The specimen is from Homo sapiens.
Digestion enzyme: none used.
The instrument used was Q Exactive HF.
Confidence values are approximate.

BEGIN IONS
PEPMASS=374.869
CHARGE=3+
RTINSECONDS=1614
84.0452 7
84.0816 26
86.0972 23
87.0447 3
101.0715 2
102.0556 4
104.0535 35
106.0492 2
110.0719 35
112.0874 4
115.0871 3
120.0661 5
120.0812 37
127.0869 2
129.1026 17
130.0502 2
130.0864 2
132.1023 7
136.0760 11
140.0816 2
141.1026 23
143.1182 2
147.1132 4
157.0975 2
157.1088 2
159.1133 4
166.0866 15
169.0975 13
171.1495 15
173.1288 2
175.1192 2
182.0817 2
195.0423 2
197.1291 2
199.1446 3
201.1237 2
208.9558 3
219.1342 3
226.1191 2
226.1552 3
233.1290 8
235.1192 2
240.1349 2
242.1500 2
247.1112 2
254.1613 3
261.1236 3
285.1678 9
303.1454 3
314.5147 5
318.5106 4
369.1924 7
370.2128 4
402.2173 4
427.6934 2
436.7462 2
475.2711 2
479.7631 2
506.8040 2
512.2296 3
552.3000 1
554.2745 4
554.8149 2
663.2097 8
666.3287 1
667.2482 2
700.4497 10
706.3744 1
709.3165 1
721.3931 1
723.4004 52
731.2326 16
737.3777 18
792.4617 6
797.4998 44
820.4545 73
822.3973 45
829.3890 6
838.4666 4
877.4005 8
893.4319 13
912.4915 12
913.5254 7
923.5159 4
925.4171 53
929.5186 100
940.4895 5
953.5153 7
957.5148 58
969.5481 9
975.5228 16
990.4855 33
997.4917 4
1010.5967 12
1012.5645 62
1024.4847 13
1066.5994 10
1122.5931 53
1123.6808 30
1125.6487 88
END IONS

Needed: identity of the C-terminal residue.
Phenylalanine [F].

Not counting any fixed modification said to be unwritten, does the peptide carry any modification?
No.

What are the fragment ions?
166.0866 is y1, 303.1454 is y2, 554.2745 is y5, 285.1678 is b2, 723.4004 is b6, 820.4545 is b7, 957.5148 is b8, 552.3000 is b4-NH3, 706.3744 is b6-NH3, 402.2173 is b7-NH3²⁺, 940.4895 is b8-NH3, 792.4617 is a7, 929.5186 is a8, 369.1924 is p-NH3³⁺, 1122.5931 is p, 84.0452 is immonium Q-NH3, 101.0715 is immonium Q, 110.0719 is immonium H, 112.0874 is immonium R-NH3, 120.0812 is immonium F

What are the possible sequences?
RQQRPGPHF
Match confidence: 99%

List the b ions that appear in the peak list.
b2, b6, b7 and b8.